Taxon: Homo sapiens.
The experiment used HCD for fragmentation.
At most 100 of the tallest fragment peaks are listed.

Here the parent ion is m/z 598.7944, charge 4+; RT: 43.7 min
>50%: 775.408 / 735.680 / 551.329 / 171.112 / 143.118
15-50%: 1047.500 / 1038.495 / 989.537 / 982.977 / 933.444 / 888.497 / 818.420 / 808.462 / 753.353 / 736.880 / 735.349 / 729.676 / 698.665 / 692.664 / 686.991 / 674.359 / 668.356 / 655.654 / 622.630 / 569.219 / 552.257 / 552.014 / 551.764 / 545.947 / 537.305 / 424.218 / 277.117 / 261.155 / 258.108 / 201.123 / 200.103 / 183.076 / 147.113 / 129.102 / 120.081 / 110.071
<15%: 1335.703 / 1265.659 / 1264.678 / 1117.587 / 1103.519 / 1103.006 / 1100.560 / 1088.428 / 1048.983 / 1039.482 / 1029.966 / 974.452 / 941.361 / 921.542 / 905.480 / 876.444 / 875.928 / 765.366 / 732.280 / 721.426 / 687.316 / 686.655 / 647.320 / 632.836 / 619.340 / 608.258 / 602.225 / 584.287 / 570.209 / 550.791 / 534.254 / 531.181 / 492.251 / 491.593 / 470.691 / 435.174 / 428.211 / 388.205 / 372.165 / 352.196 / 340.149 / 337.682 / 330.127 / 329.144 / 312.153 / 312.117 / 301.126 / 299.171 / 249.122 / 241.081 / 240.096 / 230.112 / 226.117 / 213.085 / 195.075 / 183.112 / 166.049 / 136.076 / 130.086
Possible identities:
1. VAQEVDDYHAFQTLTHIYNK: near certain, 99%
Molecular formula: C108H158N28O34; Theoretical neutral mass: 2391.1495 Da; Intensity explained: 56%; Cleavages seen: 18 of 19; Taxon: Homo sapiens; Order not shown by the fragments: V1-A2
Assignments: 110.071 = immonium H, 120.081 = immonium F, 129.102 = y1-H2O, 130.086 = y1-NH3, 136.076 = immonium Y, 143.118 = a2, 147.113 = y1, 171.112 = b2, 200.103 = int(AQ), 230.112 = int(QT), 240.096 = int(QE-H2O), 258.108 = int(QE), 261.155 = y2, 299.171 = b3, 301.126 = int(YH), 329.144 = int(AQE), 330.127 = int(VDD), 337.682 = y5²⁺, 352.196 = int(LTH), 372.165 = int(YHA), 388.205 = y6²⁺, 424.218 = y3, 428.211 = b4, 491.593 = y12³⁺, 531.181 = int(DDYH), 537.305 = y4, 545.947 = y13³⁺, 550.791 = y9-NH3²⁺, 584.287 = y14³⁺, 622.630 = y15³⁺, 632.836 = y10²⁺, 655.654 = y16³⁺, 668.356 = y11²⁺, 674.359 = y5, 698.665 = y17³⁺, 736.880 = y12²⁺, 775.408 = y6, 818.420 = y13²⁺, 875.928 = y14²⁺, 888.497 = y7, 933.444 = y15²⁺, 982.977 = y16²⁺, 989.537 = y8, 1038.495 = y17-H2O²⁺, 1047.500 = y17²⁺, 1100.560 = y9-NH3, 1103.006 = y18-NH3²⁺, 1117.587 = y9, 1264.678 = y10, 1335.703 = y11